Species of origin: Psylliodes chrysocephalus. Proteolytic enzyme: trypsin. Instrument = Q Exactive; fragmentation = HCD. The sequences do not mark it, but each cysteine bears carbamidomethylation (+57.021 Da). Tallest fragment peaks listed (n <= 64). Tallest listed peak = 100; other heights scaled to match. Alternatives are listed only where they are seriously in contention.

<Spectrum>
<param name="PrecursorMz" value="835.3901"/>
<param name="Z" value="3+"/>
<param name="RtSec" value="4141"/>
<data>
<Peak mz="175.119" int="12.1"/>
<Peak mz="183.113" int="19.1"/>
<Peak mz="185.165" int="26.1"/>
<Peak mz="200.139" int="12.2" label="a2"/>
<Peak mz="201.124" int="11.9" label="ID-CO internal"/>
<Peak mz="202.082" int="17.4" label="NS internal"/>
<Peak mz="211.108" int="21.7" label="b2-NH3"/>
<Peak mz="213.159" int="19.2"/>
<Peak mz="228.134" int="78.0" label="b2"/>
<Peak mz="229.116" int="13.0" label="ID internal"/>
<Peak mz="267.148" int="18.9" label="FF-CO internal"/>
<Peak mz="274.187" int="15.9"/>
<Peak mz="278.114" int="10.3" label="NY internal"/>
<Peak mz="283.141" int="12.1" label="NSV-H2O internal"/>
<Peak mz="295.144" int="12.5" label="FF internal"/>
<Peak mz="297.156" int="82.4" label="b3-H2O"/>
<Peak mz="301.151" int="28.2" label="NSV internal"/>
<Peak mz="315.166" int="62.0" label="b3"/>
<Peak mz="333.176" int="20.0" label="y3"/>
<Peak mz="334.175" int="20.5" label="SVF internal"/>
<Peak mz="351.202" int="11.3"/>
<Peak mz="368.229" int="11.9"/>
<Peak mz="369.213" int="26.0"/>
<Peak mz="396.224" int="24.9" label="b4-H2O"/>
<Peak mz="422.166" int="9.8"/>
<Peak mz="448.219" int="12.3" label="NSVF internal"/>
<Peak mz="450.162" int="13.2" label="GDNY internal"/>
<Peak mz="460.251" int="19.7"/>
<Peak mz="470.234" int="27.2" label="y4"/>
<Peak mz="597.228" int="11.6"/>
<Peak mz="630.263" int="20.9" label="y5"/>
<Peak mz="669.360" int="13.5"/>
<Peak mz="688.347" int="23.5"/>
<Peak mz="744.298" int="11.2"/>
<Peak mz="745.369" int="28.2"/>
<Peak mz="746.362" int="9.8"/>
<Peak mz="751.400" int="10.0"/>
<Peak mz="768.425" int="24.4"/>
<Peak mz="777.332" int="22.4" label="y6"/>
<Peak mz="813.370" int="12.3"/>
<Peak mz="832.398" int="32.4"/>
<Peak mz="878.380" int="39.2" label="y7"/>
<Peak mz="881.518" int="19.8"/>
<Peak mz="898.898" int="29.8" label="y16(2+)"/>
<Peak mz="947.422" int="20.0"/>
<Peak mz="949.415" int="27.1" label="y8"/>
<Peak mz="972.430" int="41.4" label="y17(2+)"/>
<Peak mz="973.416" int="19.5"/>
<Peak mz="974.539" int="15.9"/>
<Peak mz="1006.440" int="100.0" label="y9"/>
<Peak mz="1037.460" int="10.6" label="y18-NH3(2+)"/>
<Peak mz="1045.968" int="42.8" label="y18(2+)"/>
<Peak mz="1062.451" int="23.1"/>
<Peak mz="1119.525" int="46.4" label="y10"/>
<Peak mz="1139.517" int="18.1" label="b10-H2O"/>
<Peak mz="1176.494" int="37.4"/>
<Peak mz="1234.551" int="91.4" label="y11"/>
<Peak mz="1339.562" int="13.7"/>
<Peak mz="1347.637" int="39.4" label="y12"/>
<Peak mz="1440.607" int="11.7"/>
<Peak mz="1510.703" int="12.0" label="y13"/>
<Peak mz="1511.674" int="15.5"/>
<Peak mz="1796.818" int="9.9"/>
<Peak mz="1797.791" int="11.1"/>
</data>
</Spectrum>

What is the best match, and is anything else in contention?
1. INSVFFGDNYIDLGATFCHGEK (99%)

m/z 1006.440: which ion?
The signal at m/z 1006.440 is annotated y9: the last 9 residues (GATFCHGEK), charge 1+.

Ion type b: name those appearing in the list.
b2 and b3.